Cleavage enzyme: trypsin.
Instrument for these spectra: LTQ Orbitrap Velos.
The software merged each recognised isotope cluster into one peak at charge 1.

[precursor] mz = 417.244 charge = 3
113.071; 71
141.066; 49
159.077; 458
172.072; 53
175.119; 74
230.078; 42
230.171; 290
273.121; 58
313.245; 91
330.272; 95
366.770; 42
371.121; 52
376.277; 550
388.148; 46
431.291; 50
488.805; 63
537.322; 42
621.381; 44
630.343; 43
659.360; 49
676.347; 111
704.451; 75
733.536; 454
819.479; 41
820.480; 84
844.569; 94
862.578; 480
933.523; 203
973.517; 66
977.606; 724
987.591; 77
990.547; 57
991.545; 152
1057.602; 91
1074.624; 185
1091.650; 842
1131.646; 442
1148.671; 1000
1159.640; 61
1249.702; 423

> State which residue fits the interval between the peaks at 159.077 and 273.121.
The gap amounts to 114.044; the matching residue is asparagine (N) at residue mass 114.043.

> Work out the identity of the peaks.
1148.671 = y6; 1091.650 = y5; 977.606 = y4; 376.277 = y1; 862.578 = y3; 159.077 = b2; 733.536 = y2; 1131.646 = y6-NH3; 230.171 = cleaved tag; 1074.624 = y5-NH3; 844.569 = y3-H2O; 273.121 = b3; 172.072 = internal GN; 371.121 = b4-NH3; 141.066 = b2-H2O; 388.148 = b4; 537.322 = y5-H2O(2+); 230.078 = internal ND

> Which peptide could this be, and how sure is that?
TGNDEK(+229.16)K(+229.16) (0.98)

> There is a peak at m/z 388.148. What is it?
Peak at m/z 388.148, assigned b4: the first 4 residues (TGND), charge 1+.

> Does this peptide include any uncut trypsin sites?
Yes, 1: after K6.